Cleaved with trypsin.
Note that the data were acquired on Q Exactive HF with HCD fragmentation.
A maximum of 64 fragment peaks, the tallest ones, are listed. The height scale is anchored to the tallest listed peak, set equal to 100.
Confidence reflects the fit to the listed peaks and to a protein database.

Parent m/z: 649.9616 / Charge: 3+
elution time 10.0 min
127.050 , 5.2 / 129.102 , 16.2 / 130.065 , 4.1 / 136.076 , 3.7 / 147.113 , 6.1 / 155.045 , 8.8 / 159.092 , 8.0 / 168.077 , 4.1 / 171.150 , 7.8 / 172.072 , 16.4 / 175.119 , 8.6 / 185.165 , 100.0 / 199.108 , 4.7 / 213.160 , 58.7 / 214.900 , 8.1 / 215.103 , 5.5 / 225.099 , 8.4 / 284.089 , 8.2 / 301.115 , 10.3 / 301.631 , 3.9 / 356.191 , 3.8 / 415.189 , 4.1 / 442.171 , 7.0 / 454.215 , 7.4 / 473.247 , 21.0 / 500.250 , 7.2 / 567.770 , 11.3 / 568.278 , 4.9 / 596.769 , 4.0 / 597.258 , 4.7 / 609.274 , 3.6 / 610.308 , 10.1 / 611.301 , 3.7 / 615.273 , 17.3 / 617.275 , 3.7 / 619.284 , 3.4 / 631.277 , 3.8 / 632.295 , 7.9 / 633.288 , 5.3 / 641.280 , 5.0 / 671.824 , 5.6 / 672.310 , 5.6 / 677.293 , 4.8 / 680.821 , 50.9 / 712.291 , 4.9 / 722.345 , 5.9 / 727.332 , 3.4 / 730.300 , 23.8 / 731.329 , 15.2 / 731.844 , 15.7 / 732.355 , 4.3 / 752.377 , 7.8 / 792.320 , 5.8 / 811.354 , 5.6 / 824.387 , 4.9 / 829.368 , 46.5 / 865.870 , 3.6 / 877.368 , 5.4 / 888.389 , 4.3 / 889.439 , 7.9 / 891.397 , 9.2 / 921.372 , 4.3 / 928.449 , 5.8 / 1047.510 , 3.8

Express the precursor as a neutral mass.
Computed: 1946.863 Da. Method: (m/z − 1.00728) × 3.

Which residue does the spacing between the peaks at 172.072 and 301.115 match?
They sit 129.043 apart, and that matches glutamate (E) (residue mass 129.043).

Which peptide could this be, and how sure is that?
GNEWTPESGTHAAHPNSR
ID confidence: very high, 99%

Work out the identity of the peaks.
155.045 is b2-NH3+; 159.092 is imm(W); 172.072 is b2+; 175.119 is y1+; 284.089 is b3-NH3+; 301.115 is b3+; 473.247 is y4+; 567.770 is y11++; 610.308 is y5+; 632.295 is y12++; 672.310 is y13-NH3++; 680.821 is y13++; 722.345 is y14-H2O++; 752.377 is y7+; 824.387 is y15++; 889.439 is y8+; 1047.510 is y10+

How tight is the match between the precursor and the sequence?
Calc. m/z 649.9613, error +0.5 ppm.

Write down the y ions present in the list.
y1, y4, y5, y7, y8, y10, y11, y12, y13 and y15.

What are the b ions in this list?
b2 and b3.

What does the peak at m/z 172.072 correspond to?
m/z 172.072: b2+, the first 2 residues (GN), charge 1+.